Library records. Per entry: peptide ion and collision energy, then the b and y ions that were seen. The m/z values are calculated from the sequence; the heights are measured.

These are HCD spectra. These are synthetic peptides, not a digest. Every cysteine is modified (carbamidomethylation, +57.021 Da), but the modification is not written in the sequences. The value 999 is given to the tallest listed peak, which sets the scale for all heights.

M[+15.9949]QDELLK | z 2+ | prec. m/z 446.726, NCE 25
147.113,879 "y1"
260.197,420 "y2"
276.101,260 "b2"
373.208,20 "y6++"
373.281,150 "y3"
391.128,90 "b3"
502.324,290 "y4"
520.171,170 "b4"
617.350,999 "y5"
633.255,210 "b5"
745.409,290 "y6"
746.339,50 "b6"

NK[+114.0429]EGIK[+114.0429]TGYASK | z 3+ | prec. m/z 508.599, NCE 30
147.113,90 "y1"
234.145,170 "y2"
305.182,130 "y3"
313.661,30 "y6++"
357.188,200 "b2"
434.730,430 "y7++"
449.741,80 "b6++"
468.245,110 "y4"
486.231,130 "b3"
491.272,80 "y8++"
500.265,40 "b7++"
519.783,70 "y9++"
525.267,500 "y5"
543.252,40 "b4"
584.304,120 "y10++"
610.307,20 "b9++"
626.314,999 "y6"
656.336,260 "b5"
705.373,350 "y11++"
868.452,150 "y7"
1038.558,40 "y9"

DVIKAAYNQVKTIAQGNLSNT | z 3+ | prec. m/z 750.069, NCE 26
120.066,30 "y1"
215.103,50 "b2"
234.108,160 "y2"
321.140,90 "y3"
328.187,40 "b3"
434.225,30 "y4"
502.264,40 "b9++"
527.319,30 "b5"
551.798,30 "b10++"
598.356,50 "b6"
605.289,20 "y6"
666.370,60 "b12++"
722.912,50 "b13++"
744.394,999 "y14++"
758.430,70 "b14++"
761.419,50 "b7"
804.385,30 "y8"
822.459,100 "b15++"
850.970,60 "b16++"
875.462,10 "b8"
907.992,260 "b17++"
964.534,140 "b18++"
1003.521,30 "b9"
1008.050,90 "b19++"
1065.071,10 "b20++"
1102.589,50 "b10"
1146.611,10 "y11"

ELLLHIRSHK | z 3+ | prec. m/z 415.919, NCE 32
147.113,260 "y1"
243.134,70 "b2"
264.156,20 "y4++"
284.172,30 "y2"
320.698,70 "y5++"
371.204,40 "y3"
389.228,999 "y6++"
445.770,679 "y7++"
481.793,30 "b8++"
502.312,420 "y8++"
527.305,180 "y4"
550.322,140 "b9++"
558.854,40 "y9++"
640.389,380 "y5"
777.448,210 "y6"
890.532,40 "y7"

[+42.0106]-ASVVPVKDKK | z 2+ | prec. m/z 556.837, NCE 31
147.113,100 "y1"
201.087,90 "b2"
275.208,240 "y2"
300.155,729 "b3"
357.729,70 "y6++"
390.235,40 "y3"
399.224,150 "b4"
407.263,90 "y7++"
456.797,30 "y8++"
500.314,110 "y9++"
518.330,40 "y4"
617.398,10 "y5"
714.451,999 "y6"
813.519,280 "y7"
838.467,170 "b8"
912.588,20 "y8"
966.562,50 "b9"
999.620,30 "y9"

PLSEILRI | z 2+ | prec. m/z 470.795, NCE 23
132.102,50 "y1"
211.144,320 "b2"
288.203,30 "y2"
298.176,70 "b3"
401.287,50 "y3"
405.248,90 "b7++"
427.219,30 "b4"
514.371,60 "y4"
540.303,30 "b5"
643.414,70 "y5"
730.446,999 "y6"
843.530,210 "y7"

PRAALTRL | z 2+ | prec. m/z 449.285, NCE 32
132.102,430 "y1"
254.161,390 "b2"
255.163,50 "b5++"
288.203,50 "y2"
383.738,400 "b7++"
389.251,90 "y3"
396.235,130 "b4"
400.759,170 "y7++"
502.335,100 "y4"
509.319,420 "b5"
573.372,250 "y5"
610.367,270 "b6"
644.409,999 "y6"

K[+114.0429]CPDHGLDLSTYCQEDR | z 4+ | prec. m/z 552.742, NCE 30
175.119,180 "y1"
274.127,20 "y4++"
290.146,150 "y2"
354.142,200 "y5++"
376.661,20 "b5++"
403.176,100 "b2"
419.188,330 "y3"
435.674,80 "y6++"
461.714,30 "b7++"
519.227,549 "b8++"
547.247,819 "y4"
575.769,370 "b9++"
619.285,200 "b10++"
669.809,170 "b11++"
707.278,999 "y5"
751.341,60 "b12++"
752.314,30 "b5"
870.341,180 "y6"
922.420,40 "b7"
971.389,50 "y7"
1037.447,70 "b8"
1150.531,50 "b9"

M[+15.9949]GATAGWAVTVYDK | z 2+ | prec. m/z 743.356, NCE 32
147.113,200 "y1"
205.064,999 "b2"
262.140,310 "y2"
276.101,599 "b3"
377.149,120 "b4"
425.203,609 "y3"
448.186,60 "b5"
505.208,20 "b6"
524.271,280 "y4"
625.319,619 "y5"
691.287,20 "b7"
724.388,300 "y6"
762.324,10 "b8"
795.425,480 "y7"
981.504,210 "y8"
1038.526,699 "y9"
1109.563,360 "y10"
1210.610,450 "y11"
1281.647,80 "y12"
1338.669,70 "y13"